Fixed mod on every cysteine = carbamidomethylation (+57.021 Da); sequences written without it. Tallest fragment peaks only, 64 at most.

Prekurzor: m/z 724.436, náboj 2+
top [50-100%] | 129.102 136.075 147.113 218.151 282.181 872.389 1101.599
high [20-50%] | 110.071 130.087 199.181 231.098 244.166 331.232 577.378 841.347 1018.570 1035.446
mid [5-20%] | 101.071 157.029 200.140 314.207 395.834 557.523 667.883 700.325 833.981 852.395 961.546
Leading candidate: IIQNHEIIGVIAK (0.99)
PTMs: none; Elemental formula: C66H114N18O18; Monoisotopic mass: 1446.8558 Da; Bond coverage: 6 of 12; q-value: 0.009; Protein: Phenylalanine--tRNA ligase beta subunit (pheT, P56145); Position in protein: 626-638; Taxon: Helicobacter pylori; Neutral mass: 1446.857 Da; Residues the ladder does not order: I2-I8
Marked peaks: {"101.071": "Q immonium", "110.071": "H immonium", "129.102": "y1-H2O", "130.087": "y1-NH3", "147.113": "y1", "199.181": "a2", "200.140": "y2-H2O", "218.151": "y2", "314.207": "y3-NH3", "331.232": "y3", "667.883": "y12++", "961.546": "b8", "1018.570": "b9"}

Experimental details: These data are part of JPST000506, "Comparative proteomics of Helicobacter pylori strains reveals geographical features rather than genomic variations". The sample: organism: Helicobacter pylori. Proteins were subjected to digestion with trypsin.